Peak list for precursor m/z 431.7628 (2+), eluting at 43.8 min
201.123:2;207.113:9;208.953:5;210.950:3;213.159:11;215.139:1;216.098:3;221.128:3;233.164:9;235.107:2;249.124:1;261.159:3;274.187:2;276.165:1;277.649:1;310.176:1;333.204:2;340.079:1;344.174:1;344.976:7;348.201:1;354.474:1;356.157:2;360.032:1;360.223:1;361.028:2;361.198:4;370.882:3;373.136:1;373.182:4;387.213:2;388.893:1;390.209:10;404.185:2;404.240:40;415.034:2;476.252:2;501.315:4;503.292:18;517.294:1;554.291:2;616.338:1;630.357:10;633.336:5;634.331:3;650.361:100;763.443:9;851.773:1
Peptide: VIFINTR (0.50); VIFLNTR (0.50)
These differ only by I and L, which have the same mass.
Ion assignments, assuming the first:
ion	m/z
y5	650.361
y4	503.292
b2	213.159
y3	390.209
y6	763.443
int IF-CO	233.164
y5-NH3	633.336
y3-NH3	373.182
int IF	261.159
int NT	216.098
int FINT	476.252
b3	360.223
y2	276.165

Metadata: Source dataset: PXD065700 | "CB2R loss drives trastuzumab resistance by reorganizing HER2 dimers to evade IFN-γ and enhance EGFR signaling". The material is from Homo sapiens. HEK293T cells stably expressing HER2, HA-tagged CB2R, or both, and wild-type cells, were used in co-immunoprecipitation proteomics to find proteins that interact with each receptor alone or with the HER2-CB2R heterodimer. The work belongs to a study of how CB2R loss drives trastuzumab resistance in HER2+ breast cancer. The sample: strain: HEK293T; material: cells; genotype: HER2 and HA-CB2R overexpression. The proteins underwent trypsin digestion. Spectra from Q Exactive, fragmentation method HCD.